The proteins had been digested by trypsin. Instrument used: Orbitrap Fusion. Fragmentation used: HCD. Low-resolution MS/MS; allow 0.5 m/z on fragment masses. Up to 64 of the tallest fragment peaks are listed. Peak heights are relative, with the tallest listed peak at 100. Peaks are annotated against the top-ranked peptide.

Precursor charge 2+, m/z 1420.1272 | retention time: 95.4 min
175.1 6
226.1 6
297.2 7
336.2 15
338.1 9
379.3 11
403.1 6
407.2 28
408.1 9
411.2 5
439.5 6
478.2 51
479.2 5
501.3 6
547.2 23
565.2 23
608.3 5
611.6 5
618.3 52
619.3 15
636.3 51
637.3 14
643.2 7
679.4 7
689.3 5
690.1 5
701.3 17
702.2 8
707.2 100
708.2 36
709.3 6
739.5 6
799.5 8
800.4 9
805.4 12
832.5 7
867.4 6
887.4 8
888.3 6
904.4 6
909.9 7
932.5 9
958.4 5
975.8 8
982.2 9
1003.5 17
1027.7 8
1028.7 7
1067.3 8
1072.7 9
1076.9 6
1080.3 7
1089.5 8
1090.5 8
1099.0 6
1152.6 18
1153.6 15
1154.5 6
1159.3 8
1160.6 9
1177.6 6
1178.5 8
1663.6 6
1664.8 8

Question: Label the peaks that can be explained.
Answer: 175.1 is y1 | 338.1 is y2 | 501.3 is y3 | 701.3 is y5 | 887.4 is y6 | 958.4 is y7 | 1089.5 is y8 | 336.2 is b3 | 407.2 is b4 | 478.2 is b5 | 565.2 is b6 | 636.3 is b7 | 707.2 is b8 | 932.5 is b10 | 1003.5 is b11 | 1090.5 is b12 | 1177.6 is b13 | 909.9 is y15-H2O++ | 547.2 is b6-H2O | 618.3 is b7-H2O | 689.3 is b8-H2O | 690.1 is b8-NH3 | 1160.6 is b13-NH3 | 379.3 is a4 | 608.3 is a7 | 679.4 is a8 | 904.4 is a10 | 408.1 is b4 isotope | 479.2 is b5 isotope | 637.3 is b7 isotope | 702.2 is y5 isotope | 708.2 is b8 isotope

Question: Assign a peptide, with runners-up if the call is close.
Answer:
1) [Gln->pyro-Glu]-QSHAASAAPQASSPPDYTMAWAEYYR | 99%

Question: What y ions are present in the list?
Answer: y1, y2, y3, y5, y6, y7 and y8.